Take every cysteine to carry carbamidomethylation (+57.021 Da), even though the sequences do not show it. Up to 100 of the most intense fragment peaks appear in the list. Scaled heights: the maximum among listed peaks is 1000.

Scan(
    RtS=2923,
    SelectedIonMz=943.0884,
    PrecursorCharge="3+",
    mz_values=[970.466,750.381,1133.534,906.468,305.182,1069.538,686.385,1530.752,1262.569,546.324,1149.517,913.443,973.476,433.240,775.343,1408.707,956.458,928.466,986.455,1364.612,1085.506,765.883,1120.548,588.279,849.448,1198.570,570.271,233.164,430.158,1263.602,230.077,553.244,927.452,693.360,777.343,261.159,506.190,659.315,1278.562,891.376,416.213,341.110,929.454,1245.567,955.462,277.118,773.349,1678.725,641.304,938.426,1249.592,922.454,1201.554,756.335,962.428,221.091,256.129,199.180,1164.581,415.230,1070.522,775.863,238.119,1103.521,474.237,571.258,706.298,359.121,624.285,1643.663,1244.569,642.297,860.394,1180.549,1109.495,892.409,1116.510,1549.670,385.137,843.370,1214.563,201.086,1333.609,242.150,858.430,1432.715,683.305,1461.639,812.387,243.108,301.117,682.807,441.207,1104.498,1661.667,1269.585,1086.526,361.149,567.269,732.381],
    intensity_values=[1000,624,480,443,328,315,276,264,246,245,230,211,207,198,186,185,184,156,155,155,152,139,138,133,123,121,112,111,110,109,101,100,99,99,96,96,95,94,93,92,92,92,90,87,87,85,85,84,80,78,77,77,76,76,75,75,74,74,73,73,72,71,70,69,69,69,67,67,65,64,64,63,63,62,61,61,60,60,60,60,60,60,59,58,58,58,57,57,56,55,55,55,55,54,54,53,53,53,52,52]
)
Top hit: GQGPTFANSLFEDNAEYGYGM[Dioxidation]LQGTK
P(correct): 85%
Formula: C123H179N31O44S
Theoretical neutral mass: 2826.2443 Da
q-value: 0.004
From protein: Pyruvate:ferredoxin oxidoreductase (nifJ, E6MEU9)
Taxon: Pseudoramibacter alactolyticus
Observed mass: 2826.243 Da
Fragment assignments: {"GPT-H2O internal": 238.119, "b3": 243.108, "GPT internal": 256.129, "y3": 305.182, "EDN-H2O internal": 341.110, "EDN internal": 359.121, "y4-H2O": 415.230, "y4-NH3": 416.213, "EDNA internal": 430.158, "y4": 433.240, "b5": 441.207, "FEDN internal": 506.190, "y5": 546.324, "b6-H2O": 570.271, "b6-NH3": 571.258, "b6": 588.279, "b7-H2O": 641.304, "b7-NH3": 642.297, "b7": 659.315, "b8-NH3": 756.335, "b8": 773.349, "b9-NH3": 843.370, "b9": 860.394, "y8": 929.454, "b10-H2O": 955.462, "b10-NH3": 956.458, "b10": 973.476, "y9": 986.455, "b11-NH3": 1103.521, "b11": 1120.548, "y10": 1149.517, "y22++": 1244.569, "b12": 1249.592, "y11": 1278.562, "b13": 1364.612, "b14-NH3": 1461.639, "b15": 1549.670, "b16": 1678.725}

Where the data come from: The study's record names Anaerostipes caccae and Pseudoramibacter alactolyticus. Conditions of this sample: material: cells; time: mid-exponential phase. Digestion of the proteins employed trypsin. Acquired on Q Exactive with HCD.